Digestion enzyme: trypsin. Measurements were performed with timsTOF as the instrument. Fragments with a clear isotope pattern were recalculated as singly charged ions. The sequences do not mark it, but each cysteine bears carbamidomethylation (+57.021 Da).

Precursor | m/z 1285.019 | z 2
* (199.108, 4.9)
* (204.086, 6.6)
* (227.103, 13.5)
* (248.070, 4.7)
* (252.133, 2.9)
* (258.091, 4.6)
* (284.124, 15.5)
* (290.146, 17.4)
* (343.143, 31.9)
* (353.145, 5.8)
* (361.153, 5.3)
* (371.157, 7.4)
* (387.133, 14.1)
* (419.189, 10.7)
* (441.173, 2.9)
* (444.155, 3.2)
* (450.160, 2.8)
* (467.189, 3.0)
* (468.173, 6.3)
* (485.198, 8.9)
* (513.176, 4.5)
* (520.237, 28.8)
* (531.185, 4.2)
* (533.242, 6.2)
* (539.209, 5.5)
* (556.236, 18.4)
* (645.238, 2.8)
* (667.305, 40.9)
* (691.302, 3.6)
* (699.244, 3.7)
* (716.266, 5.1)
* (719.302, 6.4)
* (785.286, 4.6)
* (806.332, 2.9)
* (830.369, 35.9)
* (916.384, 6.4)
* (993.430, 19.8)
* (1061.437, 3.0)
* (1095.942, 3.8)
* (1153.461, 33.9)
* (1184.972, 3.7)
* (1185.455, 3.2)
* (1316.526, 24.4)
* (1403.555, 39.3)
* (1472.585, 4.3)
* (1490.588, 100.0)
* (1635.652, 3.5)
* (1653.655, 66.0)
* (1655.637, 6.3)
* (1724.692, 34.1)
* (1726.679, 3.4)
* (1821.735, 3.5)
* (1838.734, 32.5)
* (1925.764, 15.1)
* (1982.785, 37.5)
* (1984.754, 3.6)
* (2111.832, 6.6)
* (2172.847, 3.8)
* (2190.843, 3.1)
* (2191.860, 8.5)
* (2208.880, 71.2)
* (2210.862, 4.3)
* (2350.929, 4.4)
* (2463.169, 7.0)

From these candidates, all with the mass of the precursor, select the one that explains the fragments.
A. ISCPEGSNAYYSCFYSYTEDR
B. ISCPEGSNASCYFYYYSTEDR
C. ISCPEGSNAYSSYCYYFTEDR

Answer: C
Matches (b and y ions) = 14 for A, 13 for B and 19 for C.

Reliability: very strong
Ion assignments:
internal-PE-CO: 199.108
internal-PE: 227.103
internal-SC: 248.070
internal-CP: 258.091
internal-PEG: 284.124
y2+: 290.146
b3-H2O+: 343.143
b3+: 361.153
internal-PEGS: 371.157
internal-CPE: 387.133
y3+: 419.189
internal-CPEG: 444.155
internal-PEGSN: 485.198
y4+: 520.237
internal-PEGSNA: 556.236
y5+: 667.305
y6+: 830.369
b9+: 916.384
y7+: 993.430
b10-H2O+: 1061.437
y18-H2O++: 1095.942
y8+: 1153.461
y9+: 1316.526
y10+: 1403.555
y11-H2O+: 1472.585
y11+: 1490.588
y12-H2O+: 1635.652
y12+: 1653.655
y13+: 1724.692
y14+: 1838.734
y15+: 1925.764
y16+: 1982.785
y17+: 2111.832
y18-NH3+: 2191.860
y18+: 2208.880